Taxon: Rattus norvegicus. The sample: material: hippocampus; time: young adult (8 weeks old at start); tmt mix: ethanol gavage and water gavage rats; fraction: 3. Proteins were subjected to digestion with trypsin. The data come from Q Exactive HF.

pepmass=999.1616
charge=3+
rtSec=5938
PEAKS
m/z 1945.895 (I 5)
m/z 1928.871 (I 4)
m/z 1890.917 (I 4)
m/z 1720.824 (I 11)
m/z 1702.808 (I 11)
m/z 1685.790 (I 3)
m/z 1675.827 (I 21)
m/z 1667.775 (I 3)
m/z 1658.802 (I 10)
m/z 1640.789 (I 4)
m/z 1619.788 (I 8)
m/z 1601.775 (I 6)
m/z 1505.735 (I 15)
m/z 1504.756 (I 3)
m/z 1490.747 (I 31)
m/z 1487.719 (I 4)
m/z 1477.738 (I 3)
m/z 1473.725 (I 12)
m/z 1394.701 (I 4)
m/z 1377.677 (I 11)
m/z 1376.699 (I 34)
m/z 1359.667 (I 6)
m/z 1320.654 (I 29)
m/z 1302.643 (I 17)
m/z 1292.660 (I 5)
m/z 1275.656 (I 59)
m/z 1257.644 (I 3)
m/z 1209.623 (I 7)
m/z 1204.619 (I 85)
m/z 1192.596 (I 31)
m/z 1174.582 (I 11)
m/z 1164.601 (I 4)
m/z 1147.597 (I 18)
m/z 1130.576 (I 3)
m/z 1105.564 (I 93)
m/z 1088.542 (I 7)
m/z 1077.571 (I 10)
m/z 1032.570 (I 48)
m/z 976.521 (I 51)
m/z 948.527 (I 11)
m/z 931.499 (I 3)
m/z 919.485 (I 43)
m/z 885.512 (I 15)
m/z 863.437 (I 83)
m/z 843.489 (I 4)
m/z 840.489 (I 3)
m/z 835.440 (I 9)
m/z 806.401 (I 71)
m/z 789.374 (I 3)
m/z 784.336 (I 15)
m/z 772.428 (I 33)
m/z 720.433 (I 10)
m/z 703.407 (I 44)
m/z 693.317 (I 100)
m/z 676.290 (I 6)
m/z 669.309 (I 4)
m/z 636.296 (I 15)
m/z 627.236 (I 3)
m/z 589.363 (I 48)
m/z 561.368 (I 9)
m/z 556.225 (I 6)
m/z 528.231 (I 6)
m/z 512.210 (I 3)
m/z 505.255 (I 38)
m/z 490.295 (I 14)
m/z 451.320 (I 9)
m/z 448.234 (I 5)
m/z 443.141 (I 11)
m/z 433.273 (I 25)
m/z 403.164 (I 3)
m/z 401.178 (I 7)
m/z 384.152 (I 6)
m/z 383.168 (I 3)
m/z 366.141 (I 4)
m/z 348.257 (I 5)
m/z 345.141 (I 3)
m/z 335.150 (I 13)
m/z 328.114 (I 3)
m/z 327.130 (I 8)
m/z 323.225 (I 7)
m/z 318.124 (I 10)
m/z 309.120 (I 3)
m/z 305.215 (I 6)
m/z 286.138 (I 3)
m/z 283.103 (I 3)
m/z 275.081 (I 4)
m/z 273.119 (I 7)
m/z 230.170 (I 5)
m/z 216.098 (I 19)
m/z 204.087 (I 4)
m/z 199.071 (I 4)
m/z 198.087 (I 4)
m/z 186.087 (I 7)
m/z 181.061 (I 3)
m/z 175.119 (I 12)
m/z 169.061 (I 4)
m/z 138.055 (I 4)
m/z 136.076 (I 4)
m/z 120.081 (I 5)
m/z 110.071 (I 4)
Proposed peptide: [+304.2071]-QGVNC[+57.0215]LESQGQNTAGDLLLGMGIC[+57.0215]R - very high
PTMs: a TMTpro tag on the N-terminus, carbamidomethylation on C5 and carbamidomethylation on C24
Chemical formula: C116[13C]7H208N36[15N]2O42S3
Monoisotopic mass: 2994.4646 Da
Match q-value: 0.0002
Neutral mass: 2994.463 Da
Stretches of unproven order: none
Labelled peaks: y1 175.12, int QG 186.09, int SQ-H2O 198.09, int SQ 216.10, int SQG 273.12, int NC[+57.0215] 275.08, int GDL 286.14, tag ion 305.22, y2-NH3 318.12, int ESQ-H2O 327.13, y2 335.15, int ESQ 345.14, int SQGQ 401.18, int C[+57.0215]LE 403.16, b1 433.27, y3 448.23, b2 490.30, y4 505.26, a3 561.37, b3 589.36, y5 636.30, y6-NH3 676.29, y6 693.32, b4 703.41, y7-NH3 789.37, y7 806.40, a5 835.44, b5 863.44, y8 919.49, a6 948.53, b6 976.52, y9 1032.57, a7 1077.57, b7-NH3 1088.54, b7 1105.56, y10-NH3 1130.58, y10 1147.60, a8 1164.60, b8-H2O 1174.58, b8 1192.60, y11 1204.62, y12-H2O 1257.64, y12 1275.66, a9 1292.66, b9-H2O 1302.64, b9 1320.65, b10-H2O 1359.67, y13 1376.70, b10 1377.68, y14-NH3 1473.73, a11 1477.74, b11-H2O 1487.72, y14 1490.75, b11 1505.74, b12-H2O 1601.78, b12 1619.79, y16-NH3 1658.80, y16 1675.83, b13-H2O 1702.81, b13 1720.82, y18 1890.92, b16-H2O 1945.90